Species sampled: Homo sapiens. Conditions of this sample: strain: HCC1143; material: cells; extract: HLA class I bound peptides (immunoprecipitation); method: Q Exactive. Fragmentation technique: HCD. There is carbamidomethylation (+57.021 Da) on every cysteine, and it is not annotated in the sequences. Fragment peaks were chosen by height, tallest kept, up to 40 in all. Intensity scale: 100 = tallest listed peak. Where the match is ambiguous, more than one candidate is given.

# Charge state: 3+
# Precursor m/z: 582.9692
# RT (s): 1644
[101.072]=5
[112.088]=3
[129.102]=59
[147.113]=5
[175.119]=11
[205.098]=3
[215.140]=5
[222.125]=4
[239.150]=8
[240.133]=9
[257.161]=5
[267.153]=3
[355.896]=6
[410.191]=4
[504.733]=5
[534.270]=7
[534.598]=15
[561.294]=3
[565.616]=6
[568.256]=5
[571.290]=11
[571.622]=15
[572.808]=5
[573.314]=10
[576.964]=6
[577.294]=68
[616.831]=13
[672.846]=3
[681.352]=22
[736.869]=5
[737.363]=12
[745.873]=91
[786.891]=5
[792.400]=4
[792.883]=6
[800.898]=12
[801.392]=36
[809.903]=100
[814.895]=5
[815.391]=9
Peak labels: y13++ 809.903, y12++ 745.873, precursor-NH3+++ 577.294, y13-NH3++ 801.392, y11++ 681.352, y10++ 616.831, y12-NH3++ 737.363, y13-H2O++ 800.898, y1 175.119, y9++ 573.314, b2-NH3 240.133, b2-H2O 239.150, precursor-H2O+++ 576.964, y12-H2O++ 736.869, imm Q 101.072, b13++ 786.891, b2 257.161, imm R-NH3 112.088, y4++ 267.153
Top hit: KQEESVQKQEAMRR 99%
Calculated mass: 1745.8843 Da; Residues the ladder does not order: V6-E10, A11-R13